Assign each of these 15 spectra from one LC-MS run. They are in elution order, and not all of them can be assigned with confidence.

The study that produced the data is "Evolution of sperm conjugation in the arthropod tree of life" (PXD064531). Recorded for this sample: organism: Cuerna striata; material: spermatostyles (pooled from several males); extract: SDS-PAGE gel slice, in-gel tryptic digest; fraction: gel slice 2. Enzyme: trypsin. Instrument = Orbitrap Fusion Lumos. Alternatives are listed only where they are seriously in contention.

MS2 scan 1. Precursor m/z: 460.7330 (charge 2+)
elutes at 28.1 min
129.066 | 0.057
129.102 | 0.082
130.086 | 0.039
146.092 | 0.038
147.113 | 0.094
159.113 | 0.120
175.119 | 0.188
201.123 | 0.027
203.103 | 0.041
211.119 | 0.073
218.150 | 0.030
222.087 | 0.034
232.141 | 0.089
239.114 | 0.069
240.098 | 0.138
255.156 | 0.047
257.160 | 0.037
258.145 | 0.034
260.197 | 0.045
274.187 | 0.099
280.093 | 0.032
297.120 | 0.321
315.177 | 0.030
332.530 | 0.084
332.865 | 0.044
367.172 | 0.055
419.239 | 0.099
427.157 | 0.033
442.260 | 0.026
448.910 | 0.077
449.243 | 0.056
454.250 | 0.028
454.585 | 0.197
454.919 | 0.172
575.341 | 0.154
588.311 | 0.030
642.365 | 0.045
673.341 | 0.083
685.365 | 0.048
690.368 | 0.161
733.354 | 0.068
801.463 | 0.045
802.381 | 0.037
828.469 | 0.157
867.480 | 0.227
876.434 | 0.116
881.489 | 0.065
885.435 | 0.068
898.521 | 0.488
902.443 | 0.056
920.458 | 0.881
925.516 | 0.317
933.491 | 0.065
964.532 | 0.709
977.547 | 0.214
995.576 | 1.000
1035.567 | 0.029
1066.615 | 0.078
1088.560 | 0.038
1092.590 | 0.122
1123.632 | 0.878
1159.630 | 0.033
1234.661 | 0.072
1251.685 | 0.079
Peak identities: y_1 (175.119); y_3 (419.239); y_4 (575.341); y_5 (690.368); y_5-NH3 (673.341); y_6-NH3 (802.381); a_2 (203.103); p (920.458)
Sequences that fit:
1) TEDRPFR [65%]
2) another sequence or form [35%]

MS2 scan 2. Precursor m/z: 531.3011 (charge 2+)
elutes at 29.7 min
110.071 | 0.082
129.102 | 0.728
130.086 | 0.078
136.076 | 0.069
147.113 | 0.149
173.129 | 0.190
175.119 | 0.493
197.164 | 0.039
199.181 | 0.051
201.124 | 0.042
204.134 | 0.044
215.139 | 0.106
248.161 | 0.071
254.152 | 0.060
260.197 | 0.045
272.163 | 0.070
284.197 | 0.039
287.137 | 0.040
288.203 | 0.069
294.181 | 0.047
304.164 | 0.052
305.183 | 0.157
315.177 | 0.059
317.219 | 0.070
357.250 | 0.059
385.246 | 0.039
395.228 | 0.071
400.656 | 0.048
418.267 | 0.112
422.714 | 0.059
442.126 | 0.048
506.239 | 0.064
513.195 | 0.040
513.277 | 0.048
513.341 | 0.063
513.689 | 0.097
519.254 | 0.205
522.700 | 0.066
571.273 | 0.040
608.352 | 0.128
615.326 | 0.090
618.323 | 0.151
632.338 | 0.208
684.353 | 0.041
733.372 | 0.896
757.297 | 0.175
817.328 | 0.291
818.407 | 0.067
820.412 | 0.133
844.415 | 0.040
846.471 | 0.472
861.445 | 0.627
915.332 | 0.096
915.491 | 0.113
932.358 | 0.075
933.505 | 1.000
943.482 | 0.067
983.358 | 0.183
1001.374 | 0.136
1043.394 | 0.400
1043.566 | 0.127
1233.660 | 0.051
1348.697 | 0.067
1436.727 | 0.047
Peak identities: y_1 (175.119); y_2 (304.164); y_4 (519.254); y_5 (632.338); y_7 (846.471); y_8 (933.505); y_2-NH3 (287.137); y_8-H2O (915.491)
Sequences that fit:
1) KSITITNER [98%]

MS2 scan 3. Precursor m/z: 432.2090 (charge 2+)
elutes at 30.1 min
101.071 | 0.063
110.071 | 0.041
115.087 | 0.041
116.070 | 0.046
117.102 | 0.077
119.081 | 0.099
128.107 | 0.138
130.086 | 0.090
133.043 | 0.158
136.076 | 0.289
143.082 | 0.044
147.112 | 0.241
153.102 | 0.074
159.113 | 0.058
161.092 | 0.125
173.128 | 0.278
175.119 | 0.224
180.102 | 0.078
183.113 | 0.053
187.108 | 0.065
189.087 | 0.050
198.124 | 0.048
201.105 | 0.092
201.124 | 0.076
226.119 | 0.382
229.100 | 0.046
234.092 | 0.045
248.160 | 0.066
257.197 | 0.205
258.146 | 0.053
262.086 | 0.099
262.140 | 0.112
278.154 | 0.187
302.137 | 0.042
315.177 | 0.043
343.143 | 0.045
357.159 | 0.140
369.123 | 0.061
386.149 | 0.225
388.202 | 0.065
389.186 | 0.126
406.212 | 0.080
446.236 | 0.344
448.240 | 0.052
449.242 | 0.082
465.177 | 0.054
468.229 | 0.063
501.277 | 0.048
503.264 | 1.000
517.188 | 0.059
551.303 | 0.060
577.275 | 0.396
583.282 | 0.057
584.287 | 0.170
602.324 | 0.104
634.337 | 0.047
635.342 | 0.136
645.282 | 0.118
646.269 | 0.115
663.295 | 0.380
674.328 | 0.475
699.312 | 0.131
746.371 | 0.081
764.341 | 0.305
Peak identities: y_1 (147.112); y_2 (278.154); y_3 (406.212); y_4 (503.264); y_5 (663.295); y_6 (764.341); b_2 (201.124); y_1-NH3 (130.086); y_3-H2O (388.202); y_3-NH3 (389.186); y_5-NH3 (646.269); b_2-H2O (183.113); b_3-H2O (343.143); a_2 (173.128); PQM internal (357.159); C[+57.0215]PQ internal (386.149); C[+57.0215]PQM internal (517.188); imm Q (101.071); imm C(cam) (133.043)
Sequences that fit:
1) VTC[+57.0215]PQMK [99%]

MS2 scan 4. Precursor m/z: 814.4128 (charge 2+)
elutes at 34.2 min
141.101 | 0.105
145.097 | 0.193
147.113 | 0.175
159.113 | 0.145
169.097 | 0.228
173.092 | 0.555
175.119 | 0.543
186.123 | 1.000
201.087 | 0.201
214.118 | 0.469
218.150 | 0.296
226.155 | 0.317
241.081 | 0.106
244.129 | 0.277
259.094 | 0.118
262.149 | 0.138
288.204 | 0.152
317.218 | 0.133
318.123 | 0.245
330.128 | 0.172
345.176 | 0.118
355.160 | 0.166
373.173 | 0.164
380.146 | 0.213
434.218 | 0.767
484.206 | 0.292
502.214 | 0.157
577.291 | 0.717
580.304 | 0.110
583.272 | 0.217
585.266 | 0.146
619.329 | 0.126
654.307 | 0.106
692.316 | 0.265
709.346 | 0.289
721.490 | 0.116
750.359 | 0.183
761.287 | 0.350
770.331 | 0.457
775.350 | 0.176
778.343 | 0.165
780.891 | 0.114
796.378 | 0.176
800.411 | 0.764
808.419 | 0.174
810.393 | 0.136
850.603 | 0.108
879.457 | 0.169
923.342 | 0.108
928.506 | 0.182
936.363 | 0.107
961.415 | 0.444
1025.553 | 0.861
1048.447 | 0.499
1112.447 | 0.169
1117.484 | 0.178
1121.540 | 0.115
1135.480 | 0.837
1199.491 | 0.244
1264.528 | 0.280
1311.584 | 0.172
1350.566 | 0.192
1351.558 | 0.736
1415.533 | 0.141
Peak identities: none made
Sequences that fit: none found

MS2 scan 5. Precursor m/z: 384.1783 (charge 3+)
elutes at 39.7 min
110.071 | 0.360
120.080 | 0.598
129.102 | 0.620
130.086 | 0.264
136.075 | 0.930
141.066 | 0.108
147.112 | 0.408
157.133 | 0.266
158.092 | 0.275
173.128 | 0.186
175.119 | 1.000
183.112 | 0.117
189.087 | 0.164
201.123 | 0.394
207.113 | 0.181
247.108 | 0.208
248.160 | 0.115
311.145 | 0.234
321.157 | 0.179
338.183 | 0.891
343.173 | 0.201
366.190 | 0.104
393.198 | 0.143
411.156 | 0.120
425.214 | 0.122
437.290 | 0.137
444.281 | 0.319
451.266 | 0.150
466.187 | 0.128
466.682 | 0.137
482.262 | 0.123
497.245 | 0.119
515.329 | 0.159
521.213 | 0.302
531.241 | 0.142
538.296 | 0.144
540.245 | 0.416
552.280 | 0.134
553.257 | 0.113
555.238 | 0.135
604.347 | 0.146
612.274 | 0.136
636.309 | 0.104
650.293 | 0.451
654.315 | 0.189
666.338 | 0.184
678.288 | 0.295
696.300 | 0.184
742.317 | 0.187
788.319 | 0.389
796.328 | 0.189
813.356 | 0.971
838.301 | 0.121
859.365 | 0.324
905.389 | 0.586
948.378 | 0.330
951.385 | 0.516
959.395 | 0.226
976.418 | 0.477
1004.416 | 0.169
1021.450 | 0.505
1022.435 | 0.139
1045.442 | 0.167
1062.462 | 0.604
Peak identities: none made
Sequences that fit: unknown

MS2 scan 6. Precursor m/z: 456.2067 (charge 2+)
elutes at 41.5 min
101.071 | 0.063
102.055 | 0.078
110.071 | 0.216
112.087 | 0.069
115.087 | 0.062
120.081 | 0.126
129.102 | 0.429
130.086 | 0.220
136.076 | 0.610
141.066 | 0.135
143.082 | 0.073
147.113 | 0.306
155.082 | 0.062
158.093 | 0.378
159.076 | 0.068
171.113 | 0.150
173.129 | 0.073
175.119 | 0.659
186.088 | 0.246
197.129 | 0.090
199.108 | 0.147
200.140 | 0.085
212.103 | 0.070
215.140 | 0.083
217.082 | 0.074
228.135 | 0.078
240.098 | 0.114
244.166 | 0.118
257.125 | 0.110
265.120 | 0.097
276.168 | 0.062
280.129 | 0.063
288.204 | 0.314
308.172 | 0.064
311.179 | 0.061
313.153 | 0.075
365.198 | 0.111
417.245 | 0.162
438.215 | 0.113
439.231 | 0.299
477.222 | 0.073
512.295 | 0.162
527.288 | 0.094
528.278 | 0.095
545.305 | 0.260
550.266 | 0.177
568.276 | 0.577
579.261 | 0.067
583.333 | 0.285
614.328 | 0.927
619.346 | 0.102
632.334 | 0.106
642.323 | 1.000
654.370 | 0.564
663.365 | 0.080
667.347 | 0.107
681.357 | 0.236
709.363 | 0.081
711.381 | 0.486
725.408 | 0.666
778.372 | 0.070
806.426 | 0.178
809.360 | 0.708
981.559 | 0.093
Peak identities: none made
Sequences that fit: no confident match

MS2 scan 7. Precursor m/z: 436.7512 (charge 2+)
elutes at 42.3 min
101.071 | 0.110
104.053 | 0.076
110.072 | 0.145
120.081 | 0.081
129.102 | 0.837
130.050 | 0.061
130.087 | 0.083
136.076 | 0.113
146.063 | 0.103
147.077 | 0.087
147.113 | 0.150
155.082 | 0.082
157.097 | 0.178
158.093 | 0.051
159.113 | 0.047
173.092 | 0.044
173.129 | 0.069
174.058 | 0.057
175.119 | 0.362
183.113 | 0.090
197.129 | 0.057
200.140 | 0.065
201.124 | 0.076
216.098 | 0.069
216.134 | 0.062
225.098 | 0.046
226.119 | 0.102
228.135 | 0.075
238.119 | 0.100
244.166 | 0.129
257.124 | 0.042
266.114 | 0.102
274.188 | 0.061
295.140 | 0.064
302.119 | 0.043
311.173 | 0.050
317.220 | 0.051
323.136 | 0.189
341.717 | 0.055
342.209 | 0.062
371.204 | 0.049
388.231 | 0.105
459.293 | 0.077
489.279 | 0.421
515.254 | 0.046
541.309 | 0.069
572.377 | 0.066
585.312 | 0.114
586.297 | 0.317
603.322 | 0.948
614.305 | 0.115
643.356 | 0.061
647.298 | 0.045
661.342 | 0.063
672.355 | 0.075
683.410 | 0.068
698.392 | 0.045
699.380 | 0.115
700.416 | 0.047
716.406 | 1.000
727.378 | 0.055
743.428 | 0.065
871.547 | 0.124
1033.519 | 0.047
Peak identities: y_1 (175.119); y_2 (274.188); y_3 (388.231); y_4 (489.279); y_5 (603.322); y_6 (716.406); b_2 (157.097); y_1-NH3 (158.093); y_3-NH3 (371.204); y_5-H2O (585.312); y_5-NH3 (586.297); y_6-NH3 (699.380); a_2 (129.102); LN-CO internal (200.140); NT internal (216.098); LN internal (228.135)
Sequences that fit:
1) GVLNTNVR [98%]

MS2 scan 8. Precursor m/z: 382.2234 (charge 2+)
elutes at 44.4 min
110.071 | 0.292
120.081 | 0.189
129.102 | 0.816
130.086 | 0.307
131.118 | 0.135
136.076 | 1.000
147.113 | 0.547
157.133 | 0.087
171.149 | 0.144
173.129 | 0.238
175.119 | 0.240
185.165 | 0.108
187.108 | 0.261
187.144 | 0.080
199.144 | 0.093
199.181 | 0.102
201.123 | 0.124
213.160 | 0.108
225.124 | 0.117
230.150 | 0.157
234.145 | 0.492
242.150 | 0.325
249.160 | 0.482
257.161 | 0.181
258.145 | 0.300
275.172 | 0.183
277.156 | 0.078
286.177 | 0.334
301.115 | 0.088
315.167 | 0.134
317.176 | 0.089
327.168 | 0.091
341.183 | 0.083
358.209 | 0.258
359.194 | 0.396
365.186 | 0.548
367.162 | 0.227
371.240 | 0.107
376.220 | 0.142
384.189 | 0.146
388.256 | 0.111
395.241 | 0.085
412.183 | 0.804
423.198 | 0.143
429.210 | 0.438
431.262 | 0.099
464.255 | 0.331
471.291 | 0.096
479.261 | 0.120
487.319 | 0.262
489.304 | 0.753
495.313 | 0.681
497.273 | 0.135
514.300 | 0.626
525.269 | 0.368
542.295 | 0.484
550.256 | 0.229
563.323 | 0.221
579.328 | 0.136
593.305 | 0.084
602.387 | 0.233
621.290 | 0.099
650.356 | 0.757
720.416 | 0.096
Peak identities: y_1 (147.113); y_2 (234.145); y_3 (365.186); y_4 (464.255); y_5 (563.323); y_6 (650.356); b_2 (201.123); y_1-H2O (129.102); y_1-NH3 (130.086); a_2 (173.129); SVV internal (286.177)
Sequences that fit:
1) ISVVMSK [98%]

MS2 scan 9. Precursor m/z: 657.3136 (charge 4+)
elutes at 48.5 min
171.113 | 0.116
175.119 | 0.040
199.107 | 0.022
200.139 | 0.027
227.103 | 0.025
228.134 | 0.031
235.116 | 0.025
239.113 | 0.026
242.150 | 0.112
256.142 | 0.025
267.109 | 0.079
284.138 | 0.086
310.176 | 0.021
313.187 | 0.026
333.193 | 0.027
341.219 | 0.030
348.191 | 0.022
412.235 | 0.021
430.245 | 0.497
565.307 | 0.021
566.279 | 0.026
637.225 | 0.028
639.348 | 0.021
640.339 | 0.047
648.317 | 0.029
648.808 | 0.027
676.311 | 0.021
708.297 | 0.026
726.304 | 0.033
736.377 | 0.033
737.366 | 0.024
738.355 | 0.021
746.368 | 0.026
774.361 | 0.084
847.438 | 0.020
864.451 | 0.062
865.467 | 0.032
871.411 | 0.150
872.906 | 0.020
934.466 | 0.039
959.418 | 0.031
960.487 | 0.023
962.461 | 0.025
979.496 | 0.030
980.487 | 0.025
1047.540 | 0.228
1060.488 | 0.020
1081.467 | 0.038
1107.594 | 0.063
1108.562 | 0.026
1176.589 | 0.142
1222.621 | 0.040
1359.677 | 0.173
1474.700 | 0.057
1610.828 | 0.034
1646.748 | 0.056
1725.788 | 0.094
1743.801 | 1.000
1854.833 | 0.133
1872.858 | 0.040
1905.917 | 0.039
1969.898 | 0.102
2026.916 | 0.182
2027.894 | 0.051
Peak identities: none made
Sequences that fit: unassigned

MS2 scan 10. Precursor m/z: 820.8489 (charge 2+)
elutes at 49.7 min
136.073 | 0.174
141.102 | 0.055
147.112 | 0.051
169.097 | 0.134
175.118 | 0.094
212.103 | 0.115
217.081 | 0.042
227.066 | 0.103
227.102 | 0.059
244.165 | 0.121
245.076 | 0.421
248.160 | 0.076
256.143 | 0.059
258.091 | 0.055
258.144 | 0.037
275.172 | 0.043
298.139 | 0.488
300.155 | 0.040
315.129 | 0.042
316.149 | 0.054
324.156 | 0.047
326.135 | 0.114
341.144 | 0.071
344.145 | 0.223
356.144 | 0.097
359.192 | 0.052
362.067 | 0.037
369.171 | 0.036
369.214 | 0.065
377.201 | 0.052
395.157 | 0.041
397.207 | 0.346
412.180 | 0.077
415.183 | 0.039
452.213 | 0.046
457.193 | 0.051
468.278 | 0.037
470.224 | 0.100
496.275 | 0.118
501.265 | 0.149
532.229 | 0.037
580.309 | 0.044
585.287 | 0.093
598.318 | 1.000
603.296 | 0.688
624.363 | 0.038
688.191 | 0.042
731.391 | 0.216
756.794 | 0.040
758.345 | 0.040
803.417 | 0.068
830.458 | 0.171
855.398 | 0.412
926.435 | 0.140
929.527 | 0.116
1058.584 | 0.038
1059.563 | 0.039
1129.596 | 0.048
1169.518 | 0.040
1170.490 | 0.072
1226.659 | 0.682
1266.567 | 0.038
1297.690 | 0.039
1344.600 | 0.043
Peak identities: none made
Sequences that fit: no reliable match
Some peaks fit a peptide that may have been co-isolated: EDVAPAEVVKPEETK, charge 2, m/z 820.92; its peaks: y_1 (147.112); b_2 (245.076); y_2 (248.160); b_3 (344.145); y_3 (377.201); b_4 (415.183); y_5 (603.296); y_6 (731.391); y_7 (830.458); y_8 (929.527); y_11 (1226.659)

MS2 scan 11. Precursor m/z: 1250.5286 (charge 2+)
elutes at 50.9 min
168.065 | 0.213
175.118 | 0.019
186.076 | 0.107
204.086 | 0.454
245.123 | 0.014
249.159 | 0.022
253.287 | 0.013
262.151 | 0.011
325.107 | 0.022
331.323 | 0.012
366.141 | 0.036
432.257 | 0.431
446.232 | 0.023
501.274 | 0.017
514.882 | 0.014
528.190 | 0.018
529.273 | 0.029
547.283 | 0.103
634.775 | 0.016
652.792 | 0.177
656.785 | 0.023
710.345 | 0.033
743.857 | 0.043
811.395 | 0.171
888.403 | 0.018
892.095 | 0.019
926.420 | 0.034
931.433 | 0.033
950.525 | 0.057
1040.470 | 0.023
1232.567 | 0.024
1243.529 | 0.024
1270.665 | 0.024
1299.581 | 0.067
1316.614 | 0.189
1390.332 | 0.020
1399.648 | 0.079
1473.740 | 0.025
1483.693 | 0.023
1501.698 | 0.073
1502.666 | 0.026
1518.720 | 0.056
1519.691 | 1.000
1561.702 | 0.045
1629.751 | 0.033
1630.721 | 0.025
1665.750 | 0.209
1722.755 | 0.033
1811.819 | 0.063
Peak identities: none made
Sequences that fit: no peptide assigned

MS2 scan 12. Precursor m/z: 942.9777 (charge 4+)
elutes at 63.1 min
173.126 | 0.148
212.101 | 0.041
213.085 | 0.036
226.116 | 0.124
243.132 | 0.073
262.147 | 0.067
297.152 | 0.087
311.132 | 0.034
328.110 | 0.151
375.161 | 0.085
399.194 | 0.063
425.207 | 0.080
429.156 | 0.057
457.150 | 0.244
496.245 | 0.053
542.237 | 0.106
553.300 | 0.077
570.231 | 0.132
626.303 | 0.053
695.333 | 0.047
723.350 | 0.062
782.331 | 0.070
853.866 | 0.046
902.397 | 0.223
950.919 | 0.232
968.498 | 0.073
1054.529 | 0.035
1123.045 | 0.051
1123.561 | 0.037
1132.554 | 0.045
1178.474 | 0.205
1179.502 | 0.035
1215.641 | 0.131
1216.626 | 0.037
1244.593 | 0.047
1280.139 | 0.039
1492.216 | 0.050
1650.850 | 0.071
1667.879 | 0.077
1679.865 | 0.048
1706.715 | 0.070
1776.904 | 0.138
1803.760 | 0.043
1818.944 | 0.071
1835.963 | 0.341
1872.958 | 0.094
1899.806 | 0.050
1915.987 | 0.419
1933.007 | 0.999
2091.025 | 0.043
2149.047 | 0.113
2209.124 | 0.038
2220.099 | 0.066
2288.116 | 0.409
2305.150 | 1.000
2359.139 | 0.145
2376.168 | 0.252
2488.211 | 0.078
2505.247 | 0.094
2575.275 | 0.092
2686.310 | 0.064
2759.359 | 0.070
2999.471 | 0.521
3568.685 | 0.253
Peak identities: none made
Sequences that fit: unassigned

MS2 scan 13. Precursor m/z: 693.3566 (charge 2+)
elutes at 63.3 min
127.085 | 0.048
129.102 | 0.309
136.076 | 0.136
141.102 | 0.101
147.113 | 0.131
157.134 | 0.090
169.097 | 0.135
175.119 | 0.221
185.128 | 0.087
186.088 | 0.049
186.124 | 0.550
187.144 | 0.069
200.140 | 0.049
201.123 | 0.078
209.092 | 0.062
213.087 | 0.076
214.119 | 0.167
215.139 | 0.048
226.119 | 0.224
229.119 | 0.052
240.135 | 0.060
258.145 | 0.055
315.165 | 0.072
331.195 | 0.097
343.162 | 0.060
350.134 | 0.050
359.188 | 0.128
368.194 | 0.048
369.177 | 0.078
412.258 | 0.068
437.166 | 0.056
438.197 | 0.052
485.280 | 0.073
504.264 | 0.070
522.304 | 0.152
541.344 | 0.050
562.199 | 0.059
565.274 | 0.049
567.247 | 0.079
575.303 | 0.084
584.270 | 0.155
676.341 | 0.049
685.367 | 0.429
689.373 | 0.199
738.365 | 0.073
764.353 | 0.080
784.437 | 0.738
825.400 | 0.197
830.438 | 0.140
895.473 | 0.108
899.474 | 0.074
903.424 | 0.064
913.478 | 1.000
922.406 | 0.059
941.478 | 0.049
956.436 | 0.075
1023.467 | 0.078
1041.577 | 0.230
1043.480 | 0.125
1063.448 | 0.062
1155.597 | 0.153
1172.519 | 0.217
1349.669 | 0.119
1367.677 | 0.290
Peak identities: none made
Sequences that fit: unassigned

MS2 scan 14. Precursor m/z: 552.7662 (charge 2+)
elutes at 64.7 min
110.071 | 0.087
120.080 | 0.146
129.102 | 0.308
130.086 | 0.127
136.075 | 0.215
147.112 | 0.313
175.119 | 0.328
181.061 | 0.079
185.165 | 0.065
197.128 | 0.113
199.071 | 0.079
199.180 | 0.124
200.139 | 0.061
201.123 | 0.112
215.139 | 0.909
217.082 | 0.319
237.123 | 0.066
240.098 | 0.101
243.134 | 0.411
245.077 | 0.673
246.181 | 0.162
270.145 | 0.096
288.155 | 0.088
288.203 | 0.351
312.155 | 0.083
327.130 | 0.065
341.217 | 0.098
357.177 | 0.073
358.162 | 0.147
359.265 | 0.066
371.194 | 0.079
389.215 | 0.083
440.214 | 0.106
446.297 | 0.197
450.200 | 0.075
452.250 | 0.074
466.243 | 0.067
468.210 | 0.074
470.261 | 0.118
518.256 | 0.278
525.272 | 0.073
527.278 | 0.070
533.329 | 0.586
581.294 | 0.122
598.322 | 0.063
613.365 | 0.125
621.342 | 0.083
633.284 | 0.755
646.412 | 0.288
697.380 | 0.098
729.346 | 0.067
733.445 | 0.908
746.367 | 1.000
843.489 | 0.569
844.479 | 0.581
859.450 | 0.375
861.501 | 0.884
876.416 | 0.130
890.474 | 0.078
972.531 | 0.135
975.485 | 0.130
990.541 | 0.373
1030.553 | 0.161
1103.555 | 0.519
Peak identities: none made
Sequences that fit: not identified
Some peaks fit a peptide that may have been co-isolated: LEQSLSSLVK, charge 2, m/z 552.32; its peaks: y_1 (147.112); b_2 (243.134); y_2 (246.181); y_3 (359.265); b_3 (371.194); y_4 (446.297); y_5 (533.329); y_6 (646.412); y_7 (733.445); y_8 (861.501); y_9 (990.541)

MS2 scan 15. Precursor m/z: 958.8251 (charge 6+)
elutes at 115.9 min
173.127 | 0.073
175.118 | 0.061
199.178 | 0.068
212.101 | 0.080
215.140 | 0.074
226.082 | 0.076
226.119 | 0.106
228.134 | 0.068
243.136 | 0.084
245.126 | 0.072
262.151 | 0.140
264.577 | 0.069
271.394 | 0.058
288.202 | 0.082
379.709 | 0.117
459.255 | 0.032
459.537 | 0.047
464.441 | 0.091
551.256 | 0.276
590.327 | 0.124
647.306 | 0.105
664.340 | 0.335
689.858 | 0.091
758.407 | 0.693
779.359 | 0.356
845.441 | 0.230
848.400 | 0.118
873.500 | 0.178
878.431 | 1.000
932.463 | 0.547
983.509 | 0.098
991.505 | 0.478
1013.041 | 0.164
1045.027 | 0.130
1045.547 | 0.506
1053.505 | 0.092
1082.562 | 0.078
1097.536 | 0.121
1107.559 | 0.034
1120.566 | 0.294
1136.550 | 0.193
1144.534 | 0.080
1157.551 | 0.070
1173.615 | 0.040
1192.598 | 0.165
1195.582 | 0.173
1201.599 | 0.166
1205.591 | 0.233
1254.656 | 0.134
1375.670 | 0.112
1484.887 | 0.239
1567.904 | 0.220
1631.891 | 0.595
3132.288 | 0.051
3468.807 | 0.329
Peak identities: none made
Sequences that fit: no reliable match